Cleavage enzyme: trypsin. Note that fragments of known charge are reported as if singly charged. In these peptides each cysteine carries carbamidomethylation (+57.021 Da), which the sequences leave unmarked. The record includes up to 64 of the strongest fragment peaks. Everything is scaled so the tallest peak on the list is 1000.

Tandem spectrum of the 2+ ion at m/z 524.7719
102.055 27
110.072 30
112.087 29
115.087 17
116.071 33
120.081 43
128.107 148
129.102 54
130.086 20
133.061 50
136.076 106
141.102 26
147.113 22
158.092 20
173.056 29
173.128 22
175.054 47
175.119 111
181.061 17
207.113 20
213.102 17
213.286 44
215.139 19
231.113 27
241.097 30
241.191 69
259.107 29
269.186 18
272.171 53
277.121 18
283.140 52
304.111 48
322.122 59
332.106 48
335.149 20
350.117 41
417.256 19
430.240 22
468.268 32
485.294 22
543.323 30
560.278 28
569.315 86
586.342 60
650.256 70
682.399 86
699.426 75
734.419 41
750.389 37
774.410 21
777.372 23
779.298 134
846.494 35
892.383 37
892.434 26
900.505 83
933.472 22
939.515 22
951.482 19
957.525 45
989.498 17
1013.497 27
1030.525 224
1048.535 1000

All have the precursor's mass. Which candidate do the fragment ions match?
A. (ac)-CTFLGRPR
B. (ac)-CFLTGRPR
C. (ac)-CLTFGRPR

(ac)-CFLTGRPR (B).

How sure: fairly high, 90%
Identified fragments: 175.119: y1, 272.171: y2, 485.294: y4, 586.342: y5, 699.426: y6, 846.494: y7, 350.117: b2, 777.372: b6, 158.092: y1-NH3, 468.268: y4-NH3, 569.315: y5-NH3, 682.399: y6-NH3, 332.106: b2-H2O, 175.054: a1, 322.122: a2, 1048.535: precursor, 112.087: imm(R-NH3), 120.081: imm(F)